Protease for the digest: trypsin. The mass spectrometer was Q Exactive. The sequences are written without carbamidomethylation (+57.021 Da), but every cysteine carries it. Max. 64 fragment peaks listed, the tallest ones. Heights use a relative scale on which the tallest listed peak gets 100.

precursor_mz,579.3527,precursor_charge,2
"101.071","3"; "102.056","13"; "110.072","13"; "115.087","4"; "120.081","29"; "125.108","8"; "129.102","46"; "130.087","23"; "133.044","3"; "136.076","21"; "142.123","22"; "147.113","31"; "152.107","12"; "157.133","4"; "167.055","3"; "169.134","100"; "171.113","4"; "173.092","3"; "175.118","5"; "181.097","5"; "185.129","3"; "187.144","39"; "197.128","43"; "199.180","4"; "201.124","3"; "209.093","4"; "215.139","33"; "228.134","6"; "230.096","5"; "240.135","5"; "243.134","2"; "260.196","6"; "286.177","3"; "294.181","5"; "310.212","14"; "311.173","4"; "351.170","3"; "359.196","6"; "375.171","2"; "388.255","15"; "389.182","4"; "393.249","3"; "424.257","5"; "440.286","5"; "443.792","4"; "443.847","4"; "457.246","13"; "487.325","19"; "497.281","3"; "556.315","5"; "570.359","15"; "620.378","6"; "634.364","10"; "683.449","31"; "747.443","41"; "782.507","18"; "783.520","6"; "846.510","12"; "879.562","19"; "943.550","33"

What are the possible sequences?
LTPVLM[Oxidation]VGALK
ID confidence: 0.99

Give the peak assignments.
147.113 (y1+); 260.196 (y2+); 388.255 (y4+); 487.325 (y5+); 634.364 (y6+); 747.443 (y7+); 846.510 (y8+); 215.139 (b2+); 129.102 (y1-H2O+); 130.087 (y1-NH3+); 570.359 (y6-CH4SO+); 683.449 (y7-CH4SO+); 879.562 (y9-CH4SO+); 197.128 (b2-H2O+); 294.181 (b3-H2O+); 393.249 (b4-H2O+); 187.144 (a2+); 228.134 (internal VGA); 310.212 (internal PVL); 375.171 (internal M[Oxidation]VGA); 457.246 (internal PVLM[Oxidation]); 556.315 (internal PVLM[Oxidation]V)

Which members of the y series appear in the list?
y1, y2, y4, y5, y6, y7 and y8.